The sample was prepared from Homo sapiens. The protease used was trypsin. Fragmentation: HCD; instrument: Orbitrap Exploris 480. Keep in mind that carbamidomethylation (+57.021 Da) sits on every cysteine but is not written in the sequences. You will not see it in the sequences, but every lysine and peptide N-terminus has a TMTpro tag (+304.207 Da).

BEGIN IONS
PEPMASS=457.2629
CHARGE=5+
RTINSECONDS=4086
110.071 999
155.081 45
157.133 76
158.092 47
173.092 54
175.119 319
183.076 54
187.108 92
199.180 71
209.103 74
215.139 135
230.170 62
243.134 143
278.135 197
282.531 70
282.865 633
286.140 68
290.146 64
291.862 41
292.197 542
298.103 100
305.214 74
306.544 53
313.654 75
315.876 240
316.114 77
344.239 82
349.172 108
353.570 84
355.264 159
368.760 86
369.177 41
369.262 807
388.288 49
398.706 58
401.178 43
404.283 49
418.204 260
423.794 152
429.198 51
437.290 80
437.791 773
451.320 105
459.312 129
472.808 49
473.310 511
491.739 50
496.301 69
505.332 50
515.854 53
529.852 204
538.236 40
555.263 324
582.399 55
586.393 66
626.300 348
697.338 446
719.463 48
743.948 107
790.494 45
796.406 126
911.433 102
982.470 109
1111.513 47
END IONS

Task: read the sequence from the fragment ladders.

Precursor: m/z 457.2629; charge: 5+; neutral mass: 2281.278 Da.

y series, read from the C-terminus, beginning at water plus a proton (19.018):
y1 175.119: +156.101 = R
y2 290.146: +115.027 = D
y3 418.204: +128.058 = Q
y4 555.263: +137.059 = H
y5 626.300: +71.037 = A
y6 697.338: +71.038 = A
y7 796.406: +99.068 = V
y8 911.433: +115.027 = D
y9 982.470: +71.037 = A
y10 1111.513: +129.043 = E
Gap between the last y ion and the whole peptide (MH+): 1170.77 = unidentified residues

Together the steps give [1170.77]EADVAAHQDR, with each open stretch written as its mass.

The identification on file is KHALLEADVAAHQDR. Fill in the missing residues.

1170.77 Da is [TMTpro]-K[TMTpro]HALL, whose residues add up to 1170.773.
The whole peptide comes to 2281.279 Da, against 2281.278 measured.

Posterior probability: 0.99
Fragment matches:
m/z 110.071: immonium H
m/z 158.092: y1-NH3
m/z 175.119: y1
m/z 209.103: HA internal
m/z 215.139: LE-CO internal
m/z 243.134: LE internal
m/z 278.135: y4²⁺
m/z 286.140: ADV internal
m/z 290.146: y2
m/z 292.197: b2³⁺
m/z 298.103: EAD-H2O internal
m/z 305.214: cleaved tag
m/z 313.654: y5²⁺
m/z 315.876: b3³⁺
m/z 316.114: EAD internal
m/z 349.172: y6²⁺
m/z 353.570: b4³⁺
m/z 369.262: b1²⁺
m/z 398.706: y7²⁺
m/z 401.178: y3-NH3
m/z 418.204: y3
m/z 429.198: LEAD internal
m/z 437.791: b2²⁺
m/z 473.310: b3²⁺
m/z 491.739: y9²⁺
m/z 496.301: b8³⁺
m/z 529.852: b4²⁺
m/z 538.236: y4-NH3
m/z 555.263: y4
m/z 586.393: b5²⁺
m/z 626.300: y5
m/z 697.338: y6
m/z 743.948: b8²⁺
m/z 796.406: y7
m/z 911.433: y8
m/z 982.470: y9
m/z 1111.513: y10